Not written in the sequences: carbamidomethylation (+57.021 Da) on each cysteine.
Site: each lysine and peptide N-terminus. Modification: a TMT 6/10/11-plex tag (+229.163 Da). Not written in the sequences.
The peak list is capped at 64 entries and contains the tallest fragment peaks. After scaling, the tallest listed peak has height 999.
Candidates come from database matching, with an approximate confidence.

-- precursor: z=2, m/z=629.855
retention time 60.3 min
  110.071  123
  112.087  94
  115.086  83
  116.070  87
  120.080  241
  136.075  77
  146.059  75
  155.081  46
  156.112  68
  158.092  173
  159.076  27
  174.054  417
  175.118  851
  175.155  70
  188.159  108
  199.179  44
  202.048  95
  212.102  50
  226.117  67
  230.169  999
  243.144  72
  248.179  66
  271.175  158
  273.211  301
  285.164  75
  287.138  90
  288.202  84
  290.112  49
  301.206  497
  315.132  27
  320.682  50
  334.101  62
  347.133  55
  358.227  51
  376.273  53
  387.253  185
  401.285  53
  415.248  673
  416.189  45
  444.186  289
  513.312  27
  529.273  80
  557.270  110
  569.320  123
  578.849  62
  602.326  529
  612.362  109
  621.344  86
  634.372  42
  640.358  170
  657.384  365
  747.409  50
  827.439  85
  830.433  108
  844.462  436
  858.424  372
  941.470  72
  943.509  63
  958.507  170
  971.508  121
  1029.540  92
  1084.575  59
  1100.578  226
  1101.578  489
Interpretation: ANPGAW[Dioxidation]ILR
Match probability: 0.90
Theoretical neutral mass: 1257.7033 Da
Intensity explained: 66%
Bond coverage: 8 of 8
From protein: UDP-glucose:glycoprotein glucosyltransferase 1 (Uggt1, Q6P5E4)
Protein's organism: Mus musculus
Stretches of unproven order: none
Labelled peaks: R-NH3 immonium at 112.087, internal PG at 155.081, y1-NH3 at 158.092, y1 at 175.118, internal NP at 212.102, internal PGA at 226.117, tag ion at 230.169, y2-NH3 at 271.175, a1 at 273.211, y2 at 288.202, internal AW[Dioxidation] at 290.112, b1 at 301.206, internal GAW[Dioxidation] at 347.133, a2 at 387.253, y3 at 401.285, b2 at 415.248, internal PGAW[Dioxidation] at 444.186, internal PGAW[Dioxidation]I at 557.270, b4 at 569.320, y4-NH3 at 602.326, a5 at 612.362, precursor-NH3++ at 621.344, b5 at 640.358, y6 at 747.409, y7-NH3 at 827.439, a6 at 830.433, y7 at 844.462, b6 at 858.424, a7 at 943.509, y8 at 958.507, b7 at 971.508

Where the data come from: Sample species: Mus musculus. Conditions of this sample: material: CD4+ T cell blasts; extract: streptavidin affinity purification; mixed: p110δ-AviTag vs control pull-down, unstimulated vs TCR-stimulated. Protein cleavage by trypsin. Fragmentation was carried out by HCD, with Q Exactive Plus as the instrument.